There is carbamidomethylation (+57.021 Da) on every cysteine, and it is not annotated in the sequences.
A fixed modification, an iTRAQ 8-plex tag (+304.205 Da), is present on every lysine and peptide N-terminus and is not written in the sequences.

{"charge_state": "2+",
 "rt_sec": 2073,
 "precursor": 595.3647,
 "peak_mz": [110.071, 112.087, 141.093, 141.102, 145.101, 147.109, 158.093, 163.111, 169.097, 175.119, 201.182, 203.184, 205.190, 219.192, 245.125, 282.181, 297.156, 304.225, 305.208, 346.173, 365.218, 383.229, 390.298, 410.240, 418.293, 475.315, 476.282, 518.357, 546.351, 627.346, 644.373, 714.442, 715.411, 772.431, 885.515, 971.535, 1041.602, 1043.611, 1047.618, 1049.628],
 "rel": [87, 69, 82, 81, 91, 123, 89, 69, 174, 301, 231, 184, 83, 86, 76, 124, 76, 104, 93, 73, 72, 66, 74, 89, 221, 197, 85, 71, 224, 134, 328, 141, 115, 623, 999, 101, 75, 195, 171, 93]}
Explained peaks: 112.087 = imm R-NH3; 141.102 = internal-AP-CO; 158.093 = y1-NH3; 169.097 = internal-AP; 175.119 = y1; 245.125 = y2-NH3; 282.181 = internal-PAL; 297.156 = internal-GAPA; 346.173 = y3-NH3; 383.229 = internal-PALT; 390.298 = a1; 418.293 = b1; 475.315 = b2; 476.282 = y4; 518.357 = a3; 546.351 = b3; 627.346 = y6-NH3; 644.373 = y6; 714.442 = b5; 715.411 = y7; 772.431 = y8
Peptide: LGAPALTSR (confidence 0.99)
Calculated monoisotopic mass: 1188.7133 Da | Precursor mass error: +1.3 ppm | Explained intensity: 52% | Organism: Capra hircus | Measured neutral mass: 1188.715 Da

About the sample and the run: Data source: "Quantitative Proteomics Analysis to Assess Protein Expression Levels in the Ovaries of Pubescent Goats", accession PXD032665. Material from Capra hircus was analysed. Sample details: strain: Anhui white goat; material: ovary; itraq mix: prepubertal and pubertal ovaries. The proteins were cleaved with trypsin. MS used: Q Exactive HF.